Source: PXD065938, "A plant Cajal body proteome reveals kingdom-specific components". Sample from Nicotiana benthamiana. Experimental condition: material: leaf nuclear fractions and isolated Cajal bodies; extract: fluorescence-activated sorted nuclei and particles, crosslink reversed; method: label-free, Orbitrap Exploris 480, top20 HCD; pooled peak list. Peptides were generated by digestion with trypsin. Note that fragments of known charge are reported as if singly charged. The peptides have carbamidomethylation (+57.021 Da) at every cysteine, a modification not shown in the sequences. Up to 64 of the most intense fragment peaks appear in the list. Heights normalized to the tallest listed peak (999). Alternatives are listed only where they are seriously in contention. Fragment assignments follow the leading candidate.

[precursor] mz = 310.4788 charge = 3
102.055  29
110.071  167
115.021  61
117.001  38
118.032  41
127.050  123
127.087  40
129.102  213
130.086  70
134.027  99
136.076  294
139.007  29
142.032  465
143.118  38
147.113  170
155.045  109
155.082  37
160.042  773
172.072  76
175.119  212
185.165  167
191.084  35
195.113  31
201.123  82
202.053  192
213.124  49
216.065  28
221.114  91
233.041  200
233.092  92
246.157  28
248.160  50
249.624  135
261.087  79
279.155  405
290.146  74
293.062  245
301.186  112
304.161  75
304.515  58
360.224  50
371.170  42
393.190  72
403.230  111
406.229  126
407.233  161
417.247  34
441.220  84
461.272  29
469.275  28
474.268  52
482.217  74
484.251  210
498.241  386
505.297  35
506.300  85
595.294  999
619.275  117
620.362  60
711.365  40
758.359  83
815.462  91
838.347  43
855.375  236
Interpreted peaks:
ion	m/z
imm E	102.055
imm H	110.071
imm Y	136.076
b2-NH3	155.045
b2	172.072
y1	175.119
y3++	221.114
y4++	249.624
y2	304.161
y6-NH3++	371.170
y3	441.220
y4	498.241
y5	595.294
y6	758.359
y7-NH3	855.375
Assignment: GNYPGHER
Conf.: 0.99
PTMs: none; Calculated mass: 928.4151 Da; Intensity explained: 35%; Bond coverage: 6 of 7; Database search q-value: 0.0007